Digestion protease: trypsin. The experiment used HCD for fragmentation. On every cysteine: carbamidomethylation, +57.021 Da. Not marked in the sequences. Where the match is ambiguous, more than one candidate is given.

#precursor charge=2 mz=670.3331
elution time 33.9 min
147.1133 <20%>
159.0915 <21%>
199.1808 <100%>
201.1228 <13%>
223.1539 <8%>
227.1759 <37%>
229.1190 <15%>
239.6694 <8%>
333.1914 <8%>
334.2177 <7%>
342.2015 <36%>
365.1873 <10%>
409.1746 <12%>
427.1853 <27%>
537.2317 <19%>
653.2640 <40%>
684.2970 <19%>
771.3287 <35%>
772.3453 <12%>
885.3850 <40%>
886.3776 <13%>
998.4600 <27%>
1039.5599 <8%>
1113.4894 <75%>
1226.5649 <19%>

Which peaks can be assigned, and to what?
y1 at 147.11; a2 at 199.18; LD-CO internal at 201.12; b2 at 227.18; LD internal at 229.12; b3 at 342.20; y3 at 365.19; y5 at 537.23; y6 at 684.30; y7 at 771.33; y8 at 885.39; y9 at 998.46; y10 at 1113.49; y11 at 1226.56

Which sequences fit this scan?
#1 LLDLNSFGDSMK, 0.99

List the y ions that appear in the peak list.
y1, y3, y5, y6, y7, y8, y9, y10 and y11.

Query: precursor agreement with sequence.
The expected m/z is 670.3318, making the error +2.0 ppm.